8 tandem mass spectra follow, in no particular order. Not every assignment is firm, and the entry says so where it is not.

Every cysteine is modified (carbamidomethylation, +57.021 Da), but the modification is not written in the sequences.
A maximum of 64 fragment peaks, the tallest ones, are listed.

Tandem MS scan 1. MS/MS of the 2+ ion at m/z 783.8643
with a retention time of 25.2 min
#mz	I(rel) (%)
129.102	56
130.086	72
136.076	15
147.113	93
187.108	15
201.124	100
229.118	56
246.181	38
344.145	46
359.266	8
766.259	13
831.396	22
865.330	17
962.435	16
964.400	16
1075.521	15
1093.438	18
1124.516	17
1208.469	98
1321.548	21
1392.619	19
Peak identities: 147.113: y1 +K; 246.181: y2 +V; 359.266: y3 +L; 1124.516: y10; 229.118: b2 +DL; 344.145: b3 +D; 964.400: b9; 1093.438: b10 +E; 1208.469: b11 +D; 1321.548: b12 +L; 129.102: y1-H2O; 130.086: y1-NH3; 201.124: a2
Best match: DLDVNGVNDEDLVK, carrying a sodium ion in place of a proton (+21.982 Da) at an undetermined site
Est. probability: 90%
Measured neutral mass: 1565.714 Da

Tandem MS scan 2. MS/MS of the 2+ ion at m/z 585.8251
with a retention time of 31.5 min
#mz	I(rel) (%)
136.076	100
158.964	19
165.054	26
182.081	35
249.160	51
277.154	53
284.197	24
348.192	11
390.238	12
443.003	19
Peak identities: 182.081: y1 +Y; 277.154: b2 +IY; 390.238: b3 +L; 249.160: a2; 284.197: int LAV; 348.192: int YLA; 136.076: immonium Y
Best match: IYLAVINTTY
Est. probability: 75%
Measured neutral mass: 1169.636 Da

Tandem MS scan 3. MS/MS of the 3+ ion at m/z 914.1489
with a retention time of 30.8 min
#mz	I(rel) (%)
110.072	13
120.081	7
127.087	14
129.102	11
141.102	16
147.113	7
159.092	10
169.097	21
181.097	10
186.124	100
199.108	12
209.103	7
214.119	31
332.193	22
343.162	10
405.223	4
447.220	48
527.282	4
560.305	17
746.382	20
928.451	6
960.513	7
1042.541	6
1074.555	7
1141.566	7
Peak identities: 147.113: y1 +K; 332.193: y3 +GQ; 447.220: y4 +N[+0.9840]; 560.305: y5 +I; 746.382: y6 +W; 960.513: y8 +TL; 1074.555: y9 +N; 214.119: b2 +NV; 343.162: b3 +E; 1141.566: b10; 129.102: y1-H2O; 186.124: a2; 181.097: int TP-H2O; 199.108: int TP; 209.103: int HA; 527.282: int PTLNT; 110.072: immonium H; 120.081: immonium F; 159.092: immonium W
Best match: NVETTLFQHAITPTLNTLWIN[+0.9840]GQK
Est. probability: 90%
Precursor mass error: +0.6 ppm
Measured neutral mass: 2739.425 Da
Order not shown by the fragments: N1-V2, T4-A10, I11-L15, T17-L18, G22-Q23

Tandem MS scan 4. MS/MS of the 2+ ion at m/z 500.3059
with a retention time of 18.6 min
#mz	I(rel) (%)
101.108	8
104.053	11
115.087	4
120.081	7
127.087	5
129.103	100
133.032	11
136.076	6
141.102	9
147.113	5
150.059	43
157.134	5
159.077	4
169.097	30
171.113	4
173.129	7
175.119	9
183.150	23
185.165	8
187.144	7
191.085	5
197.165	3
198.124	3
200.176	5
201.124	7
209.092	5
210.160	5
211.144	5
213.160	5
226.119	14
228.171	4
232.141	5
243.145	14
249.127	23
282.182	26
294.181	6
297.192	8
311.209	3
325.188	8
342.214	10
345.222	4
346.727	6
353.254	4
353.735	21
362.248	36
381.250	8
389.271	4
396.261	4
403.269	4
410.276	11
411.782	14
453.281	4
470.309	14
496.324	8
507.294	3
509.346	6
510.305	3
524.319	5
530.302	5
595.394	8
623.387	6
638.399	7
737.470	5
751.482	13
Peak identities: 150.059: y1 +M; 249.127: y2 +V; 530.302: y5 +PAI; 228.171: b2 +KV; 342.214: b3 +N; 470.309: b4 +K; 638.399: b6 +PA; 751.482: b7 +I; 210.160: b2-H2O; 211.144: b2-NH3; 325.188: b3-NH3; 453.281: b4-NH3; 101.108: a1; 200.176: a2; 282.182: int PAI; 297.192: int KPA; 381.250: int PAIV; 410.276: int KPAI; 104.053: immonium M
Best match: KVNKPAIVM
Est. probability: 99%
Precursor mass error: +2.6 ppm
Measured neutral mass: 998.597 Da
Order not shown by the fragments: K1-V2, P5-A6

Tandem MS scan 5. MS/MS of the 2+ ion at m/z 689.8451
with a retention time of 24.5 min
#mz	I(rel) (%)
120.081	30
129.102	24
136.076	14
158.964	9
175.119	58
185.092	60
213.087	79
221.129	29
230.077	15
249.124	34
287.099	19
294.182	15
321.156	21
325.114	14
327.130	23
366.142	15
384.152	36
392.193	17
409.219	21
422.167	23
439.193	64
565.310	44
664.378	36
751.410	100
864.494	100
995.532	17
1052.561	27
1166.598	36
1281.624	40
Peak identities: 175.119: y1 +R; 409.219: y3 +AY; 565.310: y5 +GV; 664.378: y6 +V; 751.410: y7 +S; 864.494: y8 +L; 995.532: y9 +M; 1052.561: y10 +G; 1166.598: y11 +N; 1281.624: y12 +D; 213.087: b2 +PD; 327.130: b3 +N; 384.152: b4 +G; 321.156: y2-NH3; 392.193: y3-NH3; 366.142: b4-H2O; 185.092: a2; 230.077: int DN; 287.099: int DNG; 136.076: immonium Y
Best match: PDNGMLSVGVAYR
Est. probability: 99%
Precursor mass error: +3.3 ppm
Measured neutral mass: 1377.676 Da
Order not shown by the fragments: G9-V10, A11-Y12

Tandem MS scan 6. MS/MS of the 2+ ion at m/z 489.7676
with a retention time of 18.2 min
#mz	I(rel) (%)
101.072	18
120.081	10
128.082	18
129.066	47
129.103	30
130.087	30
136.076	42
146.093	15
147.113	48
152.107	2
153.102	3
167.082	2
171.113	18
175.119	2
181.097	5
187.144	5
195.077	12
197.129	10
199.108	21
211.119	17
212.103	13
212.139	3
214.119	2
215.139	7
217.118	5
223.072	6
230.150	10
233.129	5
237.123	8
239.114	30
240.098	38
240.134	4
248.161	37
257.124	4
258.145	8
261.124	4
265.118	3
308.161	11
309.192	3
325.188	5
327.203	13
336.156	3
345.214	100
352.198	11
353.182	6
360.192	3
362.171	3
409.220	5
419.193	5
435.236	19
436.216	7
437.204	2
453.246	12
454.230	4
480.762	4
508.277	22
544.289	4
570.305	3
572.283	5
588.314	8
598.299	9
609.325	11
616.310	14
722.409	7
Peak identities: 147.113: y1 +K; 248.161: y2 +T; 345.214: y3 +P; 508.277: y4 +Y; 609.325: y5 +T; 722.409: y6 +L; 257.124: b2 +QQ; 129.103: y1-H2O; 130.087: y1-NH3; 230.150: y2-H2O; 327.203: y3-H2O; 239.114: b2-H2O; 240.098: b2-NH3; 352.198: b3-H2O; 353.182: b3-NH3; 453.246: b4-H2O; 454.230: b4-NH3; 616.310: b5-H2O; 101.072: a1; 480.762: p-H2O++; 171.113: int PT-CO; 181.097: int PT-H2O; 187.144: int LT-CO; 197.129: int LT-H2O; 199.108: int PT; 215.139: int LT; 233.129: int YP-CO; 237.123: int TY-CO; 261.124: int YP; 265.118: int TY; 362.171: int TYP; 136.076: immonium Y
Best match: QQLTYPTK
Est. probability: 99%
Precursor mass error: +2.5 ppm
Measured neutral mass: 977.521 Da
Order not shown by the fragments: none

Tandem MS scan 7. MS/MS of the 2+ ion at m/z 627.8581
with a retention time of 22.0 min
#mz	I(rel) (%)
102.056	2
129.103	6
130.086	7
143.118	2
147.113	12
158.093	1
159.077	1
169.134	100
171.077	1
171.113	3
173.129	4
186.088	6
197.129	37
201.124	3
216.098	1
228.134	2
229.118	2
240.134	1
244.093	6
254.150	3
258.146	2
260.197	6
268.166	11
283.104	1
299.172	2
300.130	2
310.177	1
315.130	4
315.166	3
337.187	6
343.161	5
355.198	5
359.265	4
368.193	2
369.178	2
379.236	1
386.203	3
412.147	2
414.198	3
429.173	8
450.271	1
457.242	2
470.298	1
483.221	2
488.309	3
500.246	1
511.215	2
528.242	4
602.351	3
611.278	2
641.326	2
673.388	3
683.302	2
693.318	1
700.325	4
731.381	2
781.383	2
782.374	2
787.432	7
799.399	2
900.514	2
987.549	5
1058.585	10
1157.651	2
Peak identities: 147.113: y1 +K; 260.197: y2 +I; 359.265: y3 +V; 488.309: y4 +E; 602.351: y5 +N; 673.388: y6 +A; 787.432: y7 +N; 900.514: y8 +I; 987.549: y9 +S; 1058.585: y10 +A; 1157.651: y11 +V; 197.129: b2 +PV; 268.166: b3 +A; 355.198: b4 +S; 129.103: y1-H2O; 130.086: y1-NH3; 470.298: y4-H2O; 337.187: b4-H2O; 450.271: b5-H2O; 169.134: a2; 143.118: int VA-CO; 158.093: int NA-CO; 159.077: int AS; 171.113: int VA; 173.129: int SI-CO; 186.088: int NA; 201.124: int SI; 216.098: int NE-CO; 228.134: int IN; 229.118: int EV; 240.134: int VAS-H2O; 244.093: int NE; 258.146: int VAS; 299.172: int INA; 300.130: int NAN; 315.130: int ANE; 315.166: int SIN; 343.161: int NEV; 386.203: int ASIN; 414.198: int ANEV; 429.173: int NANE; 102.056: immonium E
Best match: PVASINANEVIK
Est. probability: 99%
Precursor mass error: +2.9 ppm
Measured neutral mass: 1253.702 Da
Order not shown by the fragments: none

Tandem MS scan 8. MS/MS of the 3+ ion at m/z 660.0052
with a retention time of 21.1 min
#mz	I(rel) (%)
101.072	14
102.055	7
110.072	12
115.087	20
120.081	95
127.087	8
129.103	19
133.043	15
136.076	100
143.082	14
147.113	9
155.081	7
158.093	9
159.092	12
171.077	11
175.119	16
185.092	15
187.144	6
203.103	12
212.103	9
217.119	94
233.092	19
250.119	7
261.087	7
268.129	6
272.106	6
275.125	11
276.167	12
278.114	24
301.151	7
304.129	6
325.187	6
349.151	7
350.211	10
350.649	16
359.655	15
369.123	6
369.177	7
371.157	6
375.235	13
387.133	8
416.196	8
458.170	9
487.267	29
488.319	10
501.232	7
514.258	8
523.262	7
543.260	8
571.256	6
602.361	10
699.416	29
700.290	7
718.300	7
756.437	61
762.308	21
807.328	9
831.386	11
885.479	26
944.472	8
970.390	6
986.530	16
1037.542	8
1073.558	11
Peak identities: 217.119: y2 +PT; 275.125: b2 +HH; 718.300: b6; 359.655: b6++; 831.386: b7 +L; 416.196: b7++; 944.472: b8 +I; 523.262: b9++ +T; 102.055: y1-H2O; 371.157: b3-H2O; 700.290: b6-H2O; 350.649: b6-H2O++; 514.258: b9-H2O++; 301.151: int QAT; 101.072: immonium Q; 110.072: immonium H
Best match: HHNNNTLITTTTIQATPT
Est. probability: 85%
Precursor mass error: +1.1 ppm
Measured neutral mass: 1976.994 Da
Order not shown by the fragments: N3-T6, T10-T16, P17-T18

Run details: Proteins were cut into peptides with trypsin. These spectra were measured on Q Exactive.